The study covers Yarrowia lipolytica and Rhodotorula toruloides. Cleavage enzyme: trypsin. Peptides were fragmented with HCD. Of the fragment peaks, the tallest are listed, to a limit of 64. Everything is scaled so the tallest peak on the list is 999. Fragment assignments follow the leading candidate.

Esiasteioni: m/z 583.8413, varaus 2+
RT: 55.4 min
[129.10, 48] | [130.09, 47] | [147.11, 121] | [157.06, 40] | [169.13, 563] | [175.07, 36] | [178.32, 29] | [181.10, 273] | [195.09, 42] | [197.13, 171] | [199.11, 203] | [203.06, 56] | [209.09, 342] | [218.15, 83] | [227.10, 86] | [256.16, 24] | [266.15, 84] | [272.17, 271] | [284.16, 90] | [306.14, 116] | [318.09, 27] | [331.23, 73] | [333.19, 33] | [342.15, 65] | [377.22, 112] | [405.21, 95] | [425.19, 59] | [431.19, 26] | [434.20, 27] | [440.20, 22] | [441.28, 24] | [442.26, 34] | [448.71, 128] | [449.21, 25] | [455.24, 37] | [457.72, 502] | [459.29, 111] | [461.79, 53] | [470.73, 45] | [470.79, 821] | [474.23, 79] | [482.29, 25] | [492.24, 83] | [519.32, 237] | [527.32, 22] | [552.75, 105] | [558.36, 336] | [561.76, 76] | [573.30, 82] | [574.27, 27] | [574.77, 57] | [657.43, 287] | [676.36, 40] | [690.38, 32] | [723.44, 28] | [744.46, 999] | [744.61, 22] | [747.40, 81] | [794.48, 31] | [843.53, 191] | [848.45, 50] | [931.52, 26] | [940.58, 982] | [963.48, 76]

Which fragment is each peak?
| m/z | ion |
|---|---|
| 147.11 | y1 |
| 218.15 | y2 |
| 331.23 | y3 |
| 459.29 | y4 |
| 558.36 | y5 |
| 657.43 | y6 |
| 744.46 | y7 |
| 843.53 | y8 |
| 940.58 | y9 |
| 470.79 | y9 2+ |
| 519.32 | y10 2+ |
| 227.10 | b2 |
| 129.10 | y1-H2O |
| 130.09 | y1-NH3 |
| 441.28 | y4-H2O |
| 442.26 | y4-NH3 |
| 461.79 | y9-H2O 2+ |
| 209.09 | b2-H2O |
| 306.14 | b3-H2O |
| 405.21 | b4-H2O |
| 492.24 | b5-H2O |
| 690.38 | b7-H2O |
| 931.52 | b9-H2O |
| 199.11 | a2 |
| 169.13 | int PV-CO |
| 197.13 | int PV |
| 266.15 | int PVS-H2O |
| 284.16 | int PVS |
| 482.29 | int PVSVV |

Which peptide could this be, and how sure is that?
{"EPPVSVVQLAK": 0.99}

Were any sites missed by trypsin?
None present.

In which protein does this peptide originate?
glutamate-5-semialdehyde dehydrogenase (Rt10032_c06g3001, A0A511KHQ6, Rhodotorula toruloides), residues 137 to 147; number of other genes with the same peptide: 2.

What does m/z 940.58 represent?
It is y9 at m/z 940.58: the last 9 residues (PVSVVQLAK), charge 1+.